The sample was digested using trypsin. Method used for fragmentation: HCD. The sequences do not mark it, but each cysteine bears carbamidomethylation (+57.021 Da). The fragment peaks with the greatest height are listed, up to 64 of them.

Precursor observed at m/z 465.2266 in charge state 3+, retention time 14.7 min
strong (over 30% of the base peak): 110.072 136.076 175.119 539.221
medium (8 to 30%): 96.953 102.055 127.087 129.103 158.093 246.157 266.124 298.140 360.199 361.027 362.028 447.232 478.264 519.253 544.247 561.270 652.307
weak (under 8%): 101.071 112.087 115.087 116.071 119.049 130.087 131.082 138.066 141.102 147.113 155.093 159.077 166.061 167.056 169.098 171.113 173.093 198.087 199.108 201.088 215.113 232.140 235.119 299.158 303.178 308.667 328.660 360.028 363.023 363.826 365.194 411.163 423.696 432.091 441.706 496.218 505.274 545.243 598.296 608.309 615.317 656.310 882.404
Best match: TPAELPEHGTDAR 98%
PTMs: none
Precursor mass error: -3.9 ppm
Bonds covered: 6 of 12
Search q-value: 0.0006
Precursor neutral mass: 1392.658 Da
Order taken from the database: T1-P2, A3-L5, P6-E7, G9-D11
Annotated peaks:
m/z 102.055: imm E
m/z 110.072: imm H
m/z 112.087: imm R-NH3
m/z 158.093: y1-NH3
m/z 171.113: a2
m/z 175.119: y1
m/z 199.108: b2
m/z 246.157: y2
m/z 298.140: PAE internal
m/z 328.660: y6²⁺
m/z 411.163: HGTD internal
m/z 441.706: y8²⁺
m/z 519.253: y5
m/z 598.296: y11²⁺
m/z 656.310: y6
m/z 882.404: y8